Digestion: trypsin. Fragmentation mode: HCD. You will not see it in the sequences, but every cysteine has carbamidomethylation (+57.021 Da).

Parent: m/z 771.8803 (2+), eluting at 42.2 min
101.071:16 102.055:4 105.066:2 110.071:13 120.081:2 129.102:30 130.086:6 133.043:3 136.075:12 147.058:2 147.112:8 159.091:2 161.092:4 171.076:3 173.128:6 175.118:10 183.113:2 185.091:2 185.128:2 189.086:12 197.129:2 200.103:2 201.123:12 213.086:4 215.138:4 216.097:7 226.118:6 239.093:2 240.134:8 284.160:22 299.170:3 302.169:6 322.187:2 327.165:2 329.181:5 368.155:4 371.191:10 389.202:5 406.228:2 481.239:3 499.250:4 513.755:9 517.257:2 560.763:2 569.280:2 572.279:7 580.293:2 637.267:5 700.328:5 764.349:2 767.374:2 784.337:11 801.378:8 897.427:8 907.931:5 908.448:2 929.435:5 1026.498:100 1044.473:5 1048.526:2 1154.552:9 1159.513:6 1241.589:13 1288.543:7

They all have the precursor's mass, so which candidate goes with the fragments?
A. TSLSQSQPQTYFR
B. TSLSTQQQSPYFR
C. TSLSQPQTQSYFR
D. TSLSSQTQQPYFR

The peptide is TSLSQPQTQSYFR (C).

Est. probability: 99%
Assigned peaks: {"y1": 175.118, "y2": 322.187, "y4": 572.279, "y5": 700.328, "y6": 801.378, "y7": 929.435, "y8": 1026.498, "y8++": 513.755, "y9": 1154.552, "y10": 1241.589, "b2": 189.086, "b3": 302.169, "b4": 389.202, "b5": 517.257, "b2-H2O": 171.076, "b3-H2O": 284.160, "b4-H2O": 371.191, "b5-H2O": 499.250, "a2": 161.092, "SL-CO internal": 173.128, "SL-H2O internal": 183.113, "SL internal": 201.123, "SQ internal": 216.097, "QP internal": 226.118, "PQT internal": 327.165, "LSQ internal": 329.181, "imm. Q": 101.071, "imm. F": 120.081, "imm. Y": 136.075}